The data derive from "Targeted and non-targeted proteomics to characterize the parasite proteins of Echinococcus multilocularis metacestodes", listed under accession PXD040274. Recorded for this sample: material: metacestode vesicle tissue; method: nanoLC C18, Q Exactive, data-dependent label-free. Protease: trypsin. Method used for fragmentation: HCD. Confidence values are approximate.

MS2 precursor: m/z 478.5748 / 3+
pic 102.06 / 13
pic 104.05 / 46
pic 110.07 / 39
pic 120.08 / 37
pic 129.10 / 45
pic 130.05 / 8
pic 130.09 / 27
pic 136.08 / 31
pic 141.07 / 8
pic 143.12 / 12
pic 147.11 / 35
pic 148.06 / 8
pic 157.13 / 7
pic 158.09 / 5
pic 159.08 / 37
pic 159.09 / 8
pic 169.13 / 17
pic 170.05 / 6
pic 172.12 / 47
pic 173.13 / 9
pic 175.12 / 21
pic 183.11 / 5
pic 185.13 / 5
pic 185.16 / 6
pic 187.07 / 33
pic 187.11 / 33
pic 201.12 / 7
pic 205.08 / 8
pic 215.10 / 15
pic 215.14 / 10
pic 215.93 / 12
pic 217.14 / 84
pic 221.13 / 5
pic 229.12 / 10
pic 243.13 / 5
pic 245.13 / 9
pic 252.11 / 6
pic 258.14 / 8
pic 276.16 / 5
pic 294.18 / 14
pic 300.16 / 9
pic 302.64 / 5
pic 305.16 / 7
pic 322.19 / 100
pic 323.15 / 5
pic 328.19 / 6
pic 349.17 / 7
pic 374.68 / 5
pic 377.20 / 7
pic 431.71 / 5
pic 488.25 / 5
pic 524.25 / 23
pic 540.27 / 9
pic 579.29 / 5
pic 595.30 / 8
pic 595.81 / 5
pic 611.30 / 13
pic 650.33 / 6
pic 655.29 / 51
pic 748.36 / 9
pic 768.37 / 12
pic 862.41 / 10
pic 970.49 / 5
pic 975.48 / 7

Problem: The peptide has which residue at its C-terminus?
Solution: Lysine, K.

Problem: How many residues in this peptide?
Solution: Residue count: 12.

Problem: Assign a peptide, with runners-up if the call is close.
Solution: MIDVLNHAYTEK, secure, 99%

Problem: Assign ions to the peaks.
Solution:
- 102.06: Imm-E
- 104.05: Imm-M
- 110.07: Imm-H
- 129.10: y1-H2O
- 130.09: y1-NH3
- 136.08: Imm-Y
- 147.11: y1
- 217.14: a2
- 245.13: b2
- 258.14: y2-H2O
- 276.16: y2
- 323.15: int. NHA
- 328.19: int. IDV
- 374.68: y6++
- 377.20: y3
- 431.71: y7++
- 488.25: y8++
- 540.27: y4
- 595.30: y10++
- 611.30: y5
- 748.36: y6
- 862.41: y7

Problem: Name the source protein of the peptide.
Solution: GDP-L-fucose synthase (EmuJ_000476900, A0A068Y5G1), residues 164 to 175.

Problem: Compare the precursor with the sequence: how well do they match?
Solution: That is an error of +0.4 ppm, since the calculated m/z is 478.5746.

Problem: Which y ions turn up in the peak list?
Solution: y1, y2, y3, y4, y5, y6, y7, y8 and y10.

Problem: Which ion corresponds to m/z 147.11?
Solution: The ion observed at m/z 147.11 is y1. It represents the last residue (K), charge 1+.